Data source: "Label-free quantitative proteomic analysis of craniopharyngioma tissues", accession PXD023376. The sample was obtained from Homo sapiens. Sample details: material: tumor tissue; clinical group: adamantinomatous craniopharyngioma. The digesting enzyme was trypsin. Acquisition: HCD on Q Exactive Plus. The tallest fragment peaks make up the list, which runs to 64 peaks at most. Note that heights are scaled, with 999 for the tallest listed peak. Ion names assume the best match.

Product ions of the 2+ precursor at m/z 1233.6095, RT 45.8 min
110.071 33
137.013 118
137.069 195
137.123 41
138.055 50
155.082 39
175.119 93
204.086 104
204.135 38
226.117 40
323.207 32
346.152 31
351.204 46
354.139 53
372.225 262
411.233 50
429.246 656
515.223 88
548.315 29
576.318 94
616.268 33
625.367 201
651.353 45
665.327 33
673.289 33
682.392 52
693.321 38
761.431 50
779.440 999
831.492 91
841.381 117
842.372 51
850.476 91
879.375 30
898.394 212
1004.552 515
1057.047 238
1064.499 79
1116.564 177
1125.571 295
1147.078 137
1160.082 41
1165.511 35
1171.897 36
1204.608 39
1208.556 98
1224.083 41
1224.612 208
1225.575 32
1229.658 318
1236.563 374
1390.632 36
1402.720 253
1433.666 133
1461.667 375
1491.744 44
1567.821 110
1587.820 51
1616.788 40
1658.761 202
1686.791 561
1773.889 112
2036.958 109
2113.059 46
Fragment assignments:
1125.57: y22²⁺
1402.72: y14
1057.05: y21²⁺
1224.61: parent-H2O²⁺
1116.56: y22-H2O²⁺
1773.89: y18
175.12: y1
1064.50: b10
354.14: b3
1587.82: y16
2113.06: y21
1204.61: y12
693.32: b6
110.07: immonium H
665.33: a6
879.38: b8
Suggested sequence: TDHPEIGEGKPTPALSEASSSSIR (0.90)
Elemental formula: C103H168N30O40
Monoisotopic mass: 2465.2034 Da
Mass error: +0.4 ppm
Share of listed intensity explained: 20%
Bond coverage: 7 of 23
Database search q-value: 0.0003
Source protein: Isoform 4 of MICOS complex subunit MIC60 (IMMT, Q16891-4)
Taxon: Homo sapiens
Residues whose order the peaks leave open: T1-D2, P4-I6, G7-E8, G9-K10, P11-T12, P13-I23